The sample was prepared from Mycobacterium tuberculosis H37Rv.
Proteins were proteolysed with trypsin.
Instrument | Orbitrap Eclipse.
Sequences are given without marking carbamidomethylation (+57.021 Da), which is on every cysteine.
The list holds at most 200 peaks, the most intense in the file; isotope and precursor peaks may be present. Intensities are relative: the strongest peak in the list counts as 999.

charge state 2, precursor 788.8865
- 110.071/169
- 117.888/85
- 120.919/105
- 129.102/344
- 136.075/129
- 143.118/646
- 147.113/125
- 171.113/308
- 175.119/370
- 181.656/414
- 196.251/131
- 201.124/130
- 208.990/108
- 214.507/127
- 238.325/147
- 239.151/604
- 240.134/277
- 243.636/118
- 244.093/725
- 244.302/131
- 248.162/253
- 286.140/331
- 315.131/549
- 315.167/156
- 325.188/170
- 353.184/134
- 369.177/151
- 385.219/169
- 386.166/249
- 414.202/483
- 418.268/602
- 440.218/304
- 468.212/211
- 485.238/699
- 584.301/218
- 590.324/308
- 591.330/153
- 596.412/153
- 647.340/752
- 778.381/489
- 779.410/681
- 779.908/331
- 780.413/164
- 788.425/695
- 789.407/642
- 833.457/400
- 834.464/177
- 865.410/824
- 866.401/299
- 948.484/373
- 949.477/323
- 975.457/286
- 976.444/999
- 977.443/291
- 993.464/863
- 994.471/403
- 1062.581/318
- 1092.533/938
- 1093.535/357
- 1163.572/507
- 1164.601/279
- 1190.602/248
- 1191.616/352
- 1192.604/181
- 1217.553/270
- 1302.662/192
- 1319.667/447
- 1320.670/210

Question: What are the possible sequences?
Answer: AVDQAVQSMGGN[+0.9840]GLTK, 98%

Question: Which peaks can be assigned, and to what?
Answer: 129.102 = y1-H2O+, 143.118 = a2+, 147.113 = y1+, 171.113 = b2+, 244.093 = DQ internal, 248.162 = y2+, 286.140 = b3+, 315.131 = DQA internal, 315.167 = VQS internal, 414.202 = b4+, 418.268 = y4+, 468.212 = b5-NH3+, 485.238 = b5+, 584.301 = b6+, 590.324 = y6+, 591.330 = y6+ M+1, 647.340 = y7+, 778.381 = y8+, 865.410 = y9+, 975.457 = y10-H2O+, 976.444 = y10-NH3+, 977.443 = y10-NH3+ M+1, 993.464 = y10+, 994.471 = y10+ M+1, 1092.533 = y11+, 1093.535 = y11+ M+1, 1163.572 = y12+

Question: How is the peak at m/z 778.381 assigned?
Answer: The signal at m/z 778.381 corresponds to y8+, namely the last 8 residues (MGGNGLTK), charge 1+.

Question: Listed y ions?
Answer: y1, y2, y4, y6, y7, y8, y9, y10, y11 and y12.

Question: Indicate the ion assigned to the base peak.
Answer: m/z 976.444 corresponds to y10-NH3+, i.e. the last 10 residues (QSMGGNGLTK), charge 1+ after loss of ammonia.

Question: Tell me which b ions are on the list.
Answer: b2, b3, b4, b5 and b6.